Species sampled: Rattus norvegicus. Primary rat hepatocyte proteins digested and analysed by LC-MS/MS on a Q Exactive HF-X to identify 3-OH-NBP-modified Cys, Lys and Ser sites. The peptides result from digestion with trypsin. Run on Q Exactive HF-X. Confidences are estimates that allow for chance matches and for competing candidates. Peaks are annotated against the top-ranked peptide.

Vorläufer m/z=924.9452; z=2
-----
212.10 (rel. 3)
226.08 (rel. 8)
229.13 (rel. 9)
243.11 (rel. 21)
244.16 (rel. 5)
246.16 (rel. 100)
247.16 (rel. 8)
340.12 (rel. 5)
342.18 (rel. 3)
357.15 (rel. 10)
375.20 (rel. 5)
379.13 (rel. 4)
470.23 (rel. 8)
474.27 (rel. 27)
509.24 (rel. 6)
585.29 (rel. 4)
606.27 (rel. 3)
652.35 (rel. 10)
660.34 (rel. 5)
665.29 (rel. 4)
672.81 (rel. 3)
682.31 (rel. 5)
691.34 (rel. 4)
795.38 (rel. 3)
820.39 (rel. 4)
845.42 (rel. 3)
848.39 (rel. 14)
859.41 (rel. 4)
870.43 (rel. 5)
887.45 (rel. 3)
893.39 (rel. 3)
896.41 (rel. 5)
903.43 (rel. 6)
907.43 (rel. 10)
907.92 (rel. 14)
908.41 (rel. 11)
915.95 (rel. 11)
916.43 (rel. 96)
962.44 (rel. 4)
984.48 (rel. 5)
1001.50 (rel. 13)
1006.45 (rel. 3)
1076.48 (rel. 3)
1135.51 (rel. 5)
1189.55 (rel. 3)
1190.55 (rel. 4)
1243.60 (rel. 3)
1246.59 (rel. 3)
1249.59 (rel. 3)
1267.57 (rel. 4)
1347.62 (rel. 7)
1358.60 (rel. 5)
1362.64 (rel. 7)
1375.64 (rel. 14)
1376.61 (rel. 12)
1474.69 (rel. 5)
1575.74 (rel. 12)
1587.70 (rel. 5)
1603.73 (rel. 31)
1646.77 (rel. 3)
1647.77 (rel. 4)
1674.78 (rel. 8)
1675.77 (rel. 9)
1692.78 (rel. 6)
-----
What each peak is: b2-NH3 226.08; y2-NH3 229.13; b2 243.11; y2 246.16; b3-NH3 340.12; internal NIN 342.18; b3 357.15; y3 375.20; b4 470.23; y4 474.27; y5-H2O 585.29; y6 660.34; y14-NH3++ 795.38; a7 820.39; b7 848.39; y15-NH3++ 859.41; y8-NH3 870.43; y8 887.45; precursor-H2O++ 915.95; precursor-NH3++ 916.43; b8 962.44; y9-NH3 984.48; y9 1001.50; b9 1076.48; y10-NH3 1135.51; b10 1189.55; b10 13C 1190.55; b11 1246.59; b12-NH3 1358.60; y12-NH3 1362.64; b12 1375.64; b13 1474.69; a14 1575.74; b14 1603.73; b15 1674.78; b15 13C 1675.77
Possible identities:
1. NQNINLENNLGEVEAR plus a sodium ion in place of a proton (+21.982 Da), site not determined, probability 0.90
Source protein: Keratin, type I cytoskeletal 18 (Krt18, Q5BJY9)
Protein's organism: Rattus norvegicus
Neutral mass: 1847.876 Da